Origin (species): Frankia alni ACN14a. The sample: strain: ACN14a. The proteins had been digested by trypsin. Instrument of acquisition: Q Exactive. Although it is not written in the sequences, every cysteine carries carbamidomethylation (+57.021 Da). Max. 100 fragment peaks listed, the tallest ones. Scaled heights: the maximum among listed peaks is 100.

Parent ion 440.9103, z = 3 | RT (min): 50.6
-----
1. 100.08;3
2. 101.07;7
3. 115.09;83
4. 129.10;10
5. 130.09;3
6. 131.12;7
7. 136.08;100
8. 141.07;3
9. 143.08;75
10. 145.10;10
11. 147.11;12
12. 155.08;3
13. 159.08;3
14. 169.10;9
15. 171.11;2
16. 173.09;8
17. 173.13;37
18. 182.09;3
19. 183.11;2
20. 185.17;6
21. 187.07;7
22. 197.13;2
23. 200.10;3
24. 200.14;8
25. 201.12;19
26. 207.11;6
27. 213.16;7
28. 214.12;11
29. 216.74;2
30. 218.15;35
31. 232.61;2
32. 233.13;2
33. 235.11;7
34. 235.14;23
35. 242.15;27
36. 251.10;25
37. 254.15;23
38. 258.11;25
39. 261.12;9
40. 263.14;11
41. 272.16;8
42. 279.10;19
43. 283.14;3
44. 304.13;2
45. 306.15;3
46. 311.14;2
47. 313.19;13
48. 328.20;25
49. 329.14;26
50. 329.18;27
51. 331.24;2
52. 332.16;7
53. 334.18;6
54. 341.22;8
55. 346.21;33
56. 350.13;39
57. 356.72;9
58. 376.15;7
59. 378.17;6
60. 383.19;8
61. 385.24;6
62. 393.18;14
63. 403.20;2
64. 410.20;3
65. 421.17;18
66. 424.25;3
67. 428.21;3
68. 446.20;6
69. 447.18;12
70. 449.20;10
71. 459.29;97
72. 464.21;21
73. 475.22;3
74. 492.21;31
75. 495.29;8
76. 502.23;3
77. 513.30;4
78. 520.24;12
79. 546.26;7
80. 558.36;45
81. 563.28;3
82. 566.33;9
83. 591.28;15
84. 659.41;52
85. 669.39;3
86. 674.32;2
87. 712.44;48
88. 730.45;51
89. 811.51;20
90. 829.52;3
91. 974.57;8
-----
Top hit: AAADYVATVLQAK
Probability correct: 99%
Modifications: none
Calculated monoisotopic mass: 1319.7085 Da
Explained intensity: 83%
Protein: Branched-chain amino acid ABC transporter (FRAAL0725, Q0RSR2)
Protein positions: 146-158
Protein's organism: Frankia alni
Matched peaks: imm. Q = 101.07; a2 = 115.09; y1-H2O = 129.10; y1-NH3 = 130.09; imm. Y = 136.08; b2 = 143.08; internal AT-CO = 145.10; y1 = 147.11; internal AT-H2O = 155.08; internal AD-CO = 159.08; internal VA = 171.11; internal AT = 173.09; internal VL-CO = 185.17; internal AD = 187.07; internal QA = 200.10; y2-H2O = 200.14; y2-NH3 = 201.12; internal VL = 213.16; b3 = 214.12; y2 = 218.15; internal YV-CO = 235.14; internal LQ = 242.15; internal DY-CO = 251.10; internal VAT-H2O = 254.15; internal AAD = 258.11; internal YV = 263.14; internal VAT = 272.16; internal DY = 279.10; b4-H2O = 311.14; internal LQA = 313.19; y3-H2O = 328.20; b4 = 329.14; y3-NH3 = 329.18; internal YVA = 334.18; internal VLQ = 341.22; y3 = 346.21; internal ADY = 350.13; y7-H2O++ = 356.72; internal DYV = 378.17; internal ATVL = 385.24; internal ADYV = 449.20; y4 = 459.29; a5 = 464.21; b5 = 492.21; y5 = 558.36; a6 = 563.28; b6 = 591.28; y6 = 659.41; y7-H2O = 712.44; y7 = 730.45; y8-H2O = 811.51; y8 = 829.52; y9-H2O = 974.57